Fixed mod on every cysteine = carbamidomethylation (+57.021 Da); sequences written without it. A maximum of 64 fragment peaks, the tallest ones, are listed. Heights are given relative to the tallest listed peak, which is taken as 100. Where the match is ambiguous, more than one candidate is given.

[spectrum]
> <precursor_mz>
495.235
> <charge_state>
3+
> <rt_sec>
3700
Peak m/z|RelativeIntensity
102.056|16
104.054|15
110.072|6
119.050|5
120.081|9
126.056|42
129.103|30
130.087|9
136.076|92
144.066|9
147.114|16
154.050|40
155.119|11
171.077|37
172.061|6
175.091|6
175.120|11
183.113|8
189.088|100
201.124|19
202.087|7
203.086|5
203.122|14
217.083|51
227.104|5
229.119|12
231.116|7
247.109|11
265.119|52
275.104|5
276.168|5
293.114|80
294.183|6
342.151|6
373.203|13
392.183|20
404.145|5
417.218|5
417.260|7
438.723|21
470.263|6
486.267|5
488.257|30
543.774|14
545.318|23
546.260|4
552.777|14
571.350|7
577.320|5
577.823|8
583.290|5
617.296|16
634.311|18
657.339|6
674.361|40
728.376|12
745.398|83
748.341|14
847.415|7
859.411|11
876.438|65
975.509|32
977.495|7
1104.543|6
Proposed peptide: SQ[Deamidated]YEVMAEQNRK (99%)
PTMs: deamidation on Q2
Molecular formula: C61H98N18O23S
Matched intensity: 75%
Bonds covered: 9 of 11
Residues whose order the peaks leave open: S1-Q2, N10-R11
Explained peaks:
102.056  imm. E
104.054  imm. M
129.103  y1-18
130.087  y1-17
136.076  imm. Y
147.114  y1
175.091  internal MA-28
189.088  a2
201.124  internal EV-28
203.086  internal MA
203.122  internal VM-28
217.083  b2
229.119  internal EV
231.116  internal VM
265.119  internal Q[Deamidated]Y-28
293.114  internal Q[Deamidated]Y
373.203  y6^2
392.183  internal YEV
417.260  y3
438.723  y7^2
488.257  y8^2
543.774  y9-18^2
545.318  y4
552.777  y9^2
634.311  y10^2
657.339  y5-17
674.361  y5
728.376  y6-17
745.398  y6
859.411  y7-17
876.438  y7
975.509  y8
1104.543  y9

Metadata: The biological source of the sample is Homo sapiens. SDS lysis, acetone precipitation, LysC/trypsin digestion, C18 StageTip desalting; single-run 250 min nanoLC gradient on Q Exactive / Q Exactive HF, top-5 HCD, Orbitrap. Sample details: material: cell line; strain: OVCA433. Proteolytic enzyme: trypsin. Frag. method: HCD.